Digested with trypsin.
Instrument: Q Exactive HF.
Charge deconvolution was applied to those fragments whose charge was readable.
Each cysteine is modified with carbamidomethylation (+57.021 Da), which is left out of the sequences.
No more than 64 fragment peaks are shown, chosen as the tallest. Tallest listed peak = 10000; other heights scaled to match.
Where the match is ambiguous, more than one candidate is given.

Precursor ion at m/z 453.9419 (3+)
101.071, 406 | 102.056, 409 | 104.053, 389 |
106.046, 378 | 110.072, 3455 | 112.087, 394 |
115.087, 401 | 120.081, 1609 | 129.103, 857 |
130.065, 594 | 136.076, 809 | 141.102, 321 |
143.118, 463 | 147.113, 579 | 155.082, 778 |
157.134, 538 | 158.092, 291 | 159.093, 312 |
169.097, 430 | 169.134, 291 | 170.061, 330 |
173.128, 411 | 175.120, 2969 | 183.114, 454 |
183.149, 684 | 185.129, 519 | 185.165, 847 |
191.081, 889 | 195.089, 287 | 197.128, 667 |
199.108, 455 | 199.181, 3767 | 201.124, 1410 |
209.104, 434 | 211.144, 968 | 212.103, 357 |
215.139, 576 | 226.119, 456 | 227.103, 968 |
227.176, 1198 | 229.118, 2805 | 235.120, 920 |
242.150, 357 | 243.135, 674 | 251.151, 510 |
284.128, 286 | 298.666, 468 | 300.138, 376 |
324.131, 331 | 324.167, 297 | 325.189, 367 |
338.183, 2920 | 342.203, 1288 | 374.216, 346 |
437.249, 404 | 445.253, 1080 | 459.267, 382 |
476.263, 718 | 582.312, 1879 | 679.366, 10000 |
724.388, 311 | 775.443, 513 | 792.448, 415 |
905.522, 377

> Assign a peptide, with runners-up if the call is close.
- LLVELLPHAGAAR (99%)

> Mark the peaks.
175.12 -> y1 +R | 374.22 -> y4 +GAA | 445.25 -> y5 +A | 582.31 -> y6 +H | 679.37 -> y7 +P | 792.45 -> y8 +L | 227.18 -> b2 +LL | 158.09 -> y1-NH3 | 199.18 -> a2 | 183.15 -> int LP-CO | 201.12 -> int VE-CO | 209.10 -> int HA | 211.14 -> int LP | 215.14 -> int EL-CO | 229.12 -> int VE | 235.12 -> int PH | 243.14 -> int EL | 342.20 -> int LVE | 102.06 -> imm. E | 110.07 -> imm. H | 112.09 -> imm. R-NH3

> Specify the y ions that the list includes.
y1, y4, y5, y6, y7 and y8.

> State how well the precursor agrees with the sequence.
Calculated m/z 453.9417 implies an error of +0.3 ppm.